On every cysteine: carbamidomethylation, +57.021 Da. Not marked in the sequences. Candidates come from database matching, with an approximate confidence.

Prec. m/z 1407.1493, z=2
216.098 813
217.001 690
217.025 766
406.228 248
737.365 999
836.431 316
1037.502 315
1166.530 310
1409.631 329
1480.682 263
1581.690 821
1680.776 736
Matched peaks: {"y4+": 406.228, "y7+ +TTE": 737.365, "y8+ +V": 836.431, "y10+ +SN": 1037.502, "y13+ +NEE": 1409.631, "y14+ +A": 1480.682, "y16+ +VT": 1680.776, "b2+ +SQ": 216.098}
Proposed sequence: SQISNDSNTSVVTANEESNVTTEATSK, probability 90%
Modified residues: none | Calculated monoisotopic mass: 2812.2846 Da | Precursor error: -0.2 ppm | Intensity explained: 61% | Bonds covered: 8 of 26 | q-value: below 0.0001 | Precursor neutral mass: 2812.284 Da | Order not shown by the fragments: S1-Q2, I3-V11, V12-T13, N15-E17, S18-N19, T21-E23, A24-K27

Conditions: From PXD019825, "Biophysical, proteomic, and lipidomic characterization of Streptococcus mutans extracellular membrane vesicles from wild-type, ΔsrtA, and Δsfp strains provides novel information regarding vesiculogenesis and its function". Sampled organism(s): Streptococcus mutans serotype C. Digest: trypsin. Which instrument? Q Exactive HF.